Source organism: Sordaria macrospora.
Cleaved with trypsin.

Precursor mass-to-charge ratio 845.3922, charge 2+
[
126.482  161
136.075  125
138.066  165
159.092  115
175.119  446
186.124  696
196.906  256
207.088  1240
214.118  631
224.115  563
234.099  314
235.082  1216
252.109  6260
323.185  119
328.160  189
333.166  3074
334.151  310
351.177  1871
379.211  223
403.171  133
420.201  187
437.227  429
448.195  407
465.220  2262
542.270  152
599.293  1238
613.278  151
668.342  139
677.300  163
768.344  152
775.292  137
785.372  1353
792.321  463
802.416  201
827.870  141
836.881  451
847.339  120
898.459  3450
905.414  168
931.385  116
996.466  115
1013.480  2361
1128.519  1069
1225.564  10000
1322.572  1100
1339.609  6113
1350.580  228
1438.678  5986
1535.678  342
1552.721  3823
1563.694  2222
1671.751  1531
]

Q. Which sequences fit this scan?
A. HNVNPDDLWGYGFR (99%)

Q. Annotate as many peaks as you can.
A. 175.119 -> y1 | 379.211 -> y3 | 542.270 -> y4 | 599.293 -> y5 | 785.372 -> y6 | 898.459 -> y7 | 1013.480 -> y8 | 1128.519 -> y9 | 1225.564 -> y10 | 613.278 -> y10(2+) | 1339.609 -> y11 | 1438.678 -> y12 | 1552.721 -> y13 | 252.109 -> b2 | 351.177 -> b3 | 465.220 -> b4 | 677.300 -> b6 | 792.321 -> b7 | 905.414 -> b8 | 768.344 -> y6-NH3 | 996.466 -> y8-NH3 | 1322.572 -> y11-NH3 | 1535.678 -> y13-NH3 | 234.099 -> b2-H2O | 235.082 -> b2-NH3 | 333.166 -> b3-H2O | 334.151 -> b3-NH3 | 448.195 -> b4-NH3 | 775.292 -> b7-NH3 | 1350.580 -> b12-H2O | 224.115 -> a2 | 323.185 -> a3 | 437.227 -> a4 | 836.881 -> p-NH3(2+) | 186.124 -> int NV-CO | 214.118 -> int NV | 328.160 -> int NVN | 136.075 -> imm Y | 159.092 -> imm W

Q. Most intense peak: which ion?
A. At m/z 1225.564 the ion is y10, which denotes the last 10 residues (PDDLWGYGFR), charge 1+.

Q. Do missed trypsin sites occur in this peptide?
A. No.

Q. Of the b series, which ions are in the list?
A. b2, b3, b4, b6, b7 and b8.

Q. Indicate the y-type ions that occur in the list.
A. y1, y3, y4, y5, y6, y7, y8, y9, y10, y11, y12 and y13.